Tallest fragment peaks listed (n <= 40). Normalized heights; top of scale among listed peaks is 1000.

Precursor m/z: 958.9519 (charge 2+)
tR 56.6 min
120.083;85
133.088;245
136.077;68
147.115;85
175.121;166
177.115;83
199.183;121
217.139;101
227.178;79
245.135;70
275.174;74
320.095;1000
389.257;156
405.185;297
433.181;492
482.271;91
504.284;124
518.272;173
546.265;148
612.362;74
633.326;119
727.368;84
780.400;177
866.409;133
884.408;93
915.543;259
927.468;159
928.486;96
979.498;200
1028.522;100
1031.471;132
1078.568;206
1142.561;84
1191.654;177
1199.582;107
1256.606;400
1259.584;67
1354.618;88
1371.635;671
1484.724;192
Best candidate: GDM[+15.9949]LIDGGNTFFEDTIR, secure
Molecular formula: C82H125N21O30S; Theoretical neutral mass: 1915.8622 Da; Error: +14.1 ppm; Explained intensity: 68%; Bonds covered: 13 of 16; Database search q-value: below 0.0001; Protein: 6-phosphogluconate dehydrogenase, decarboxylating (gndA, A0AB35FZZ9); Taxon: Leuconostoc gelidum; Measured neutral mass: 1915.889 Da
Peak assignments: y(1) at 175.121 | y(3) at 389.257 | y(4) at 504.284 | y(5) at 633.326 | y(6) at 780.400 | y(7) at 927.468 | y(8) at 1028.522 | y(9) at 1142.561 | y(10) at 1199.582 | y(11) at 1256.606 | y(12) at 1371.635 | y(13) at 1484.724 | b(3) at 320.095 | b(4) at 433.181 | b(5) at 546.265 | y(12)-NH3 at 1354.618 | a(4) at 405.185 | a(5) at 518.272 | internal LI-CO at 199.183 | internal LI at 227.178 | immonium F at 120.083
Likely also present: LGEGEQLLVINNFTDQK/2 at m/z 959.51, with y(1) at 147.115 | y(2) at 275.174 | b(7) at 727.368 | y(7) at 866.409 | y(8) at 979.498 | y(9) at 1078.568 | y(10) at 1191.654

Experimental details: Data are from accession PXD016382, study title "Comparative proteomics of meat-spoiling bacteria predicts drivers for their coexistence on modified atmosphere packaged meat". Recorded for this sample: material: bacterial cells; medium: meat simulation medium; time: exponential growth phase. Protease for the digest: trypsin. Setup: Q Exactive HF-X, HCD.